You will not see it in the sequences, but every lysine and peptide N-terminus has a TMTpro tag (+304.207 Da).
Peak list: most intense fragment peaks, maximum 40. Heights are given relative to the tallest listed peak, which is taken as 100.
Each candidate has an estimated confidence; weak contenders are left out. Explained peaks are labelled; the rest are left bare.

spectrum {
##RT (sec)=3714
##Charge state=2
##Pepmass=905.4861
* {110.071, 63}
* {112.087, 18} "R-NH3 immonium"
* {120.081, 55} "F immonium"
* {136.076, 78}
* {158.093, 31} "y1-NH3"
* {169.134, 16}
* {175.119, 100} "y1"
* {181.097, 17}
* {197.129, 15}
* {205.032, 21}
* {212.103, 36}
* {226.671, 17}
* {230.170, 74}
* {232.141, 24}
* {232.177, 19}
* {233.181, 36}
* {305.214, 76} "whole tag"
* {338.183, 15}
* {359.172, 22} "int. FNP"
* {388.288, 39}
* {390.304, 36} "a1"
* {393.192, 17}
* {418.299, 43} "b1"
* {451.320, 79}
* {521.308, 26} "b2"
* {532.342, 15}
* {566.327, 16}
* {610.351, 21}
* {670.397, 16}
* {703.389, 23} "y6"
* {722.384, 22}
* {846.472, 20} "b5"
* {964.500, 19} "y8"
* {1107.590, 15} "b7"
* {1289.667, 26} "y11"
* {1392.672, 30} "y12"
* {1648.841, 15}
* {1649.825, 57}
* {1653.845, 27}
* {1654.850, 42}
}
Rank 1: ICPVEFNPNFVAR, probability 90%
Modified residues: only the fixed ones
Calculated monoisotopic mass: 1808.9568 Da
Precursor mass error: +0.5 ppm
Bonds covered: 5 of 12
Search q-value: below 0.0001
Source protein: Multifunctional methyltransferase subunit TRM112-like protein (TRMT112, Q9UI30)
Protein positions: 32-44
Taxon: Homo sapiens
Observed mass: 1808.958 Da

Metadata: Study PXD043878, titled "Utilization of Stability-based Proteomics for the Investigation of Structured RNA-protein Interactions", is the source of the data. The sample derives from Homo sapiens. Recorded for this sample: strain: LNCaP; material: nuclear lysate. The protein sample was treated with trypsin for digestion. Spectra were recorded on Orbitrap Exploris 480 using HCD fragmentation.